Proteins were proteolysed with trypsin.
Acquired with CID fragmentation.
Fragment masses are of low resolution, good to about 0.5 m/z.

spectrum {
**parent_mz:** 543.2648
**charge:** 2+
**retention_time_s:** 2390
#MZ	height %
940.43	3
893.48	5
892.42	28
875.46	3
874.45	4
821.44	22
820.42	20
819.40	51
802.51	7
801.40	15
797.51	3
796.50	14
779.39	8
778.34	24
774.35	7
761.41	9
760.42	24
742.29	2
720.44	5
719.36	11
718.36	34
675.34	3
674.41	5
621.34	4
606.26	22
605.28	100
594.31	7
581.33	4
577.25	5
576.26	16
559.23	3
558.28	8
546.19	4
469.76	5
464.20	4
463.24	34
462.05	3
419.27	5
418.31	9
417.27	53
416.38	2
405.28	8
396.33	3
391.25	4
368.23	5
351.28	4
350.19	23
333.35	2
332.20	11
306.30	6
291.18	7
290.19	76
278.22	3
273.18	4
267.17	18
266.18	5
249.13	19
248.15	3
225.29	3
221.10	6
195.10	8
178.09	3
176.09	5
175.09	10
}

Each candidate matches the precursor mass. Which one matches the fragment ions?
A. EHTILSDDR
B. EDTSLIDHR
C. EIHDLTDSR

Option A, EHTILSDDR.

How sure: 0.99
Peak identities: 175.09 (y1) | 290.19 (y2) | 405.28 (y3) | 605.28 (y5) | 718.36 (y6) | 819.40 (y7) | 267.17 (b2) | 368.23 (b3) | 594.31 (b5) | 796.50 (b7) | 273.18 (y2-NH3) | 801.40 (y7-H2O) | 249.13 (b2-H2O) | 350.19 (b3-H2O) | 463.24 (b4-H2O) | 576.26 (b5-H2O) | 778.34 (b7-H2O) | 351.28 (b3-H2O isotope) | 464.20 (b4-H2O isotope) | 577.25 (b5-H2O isotope) | 606.26 (y5 isotope) | 719.36 (y6 isotope) | 779.39 (b7-H2O isotope) | 797.51 (b7 isotope) | 802.51 (y7-H2O isotope) | 820.42 (y7 isotope)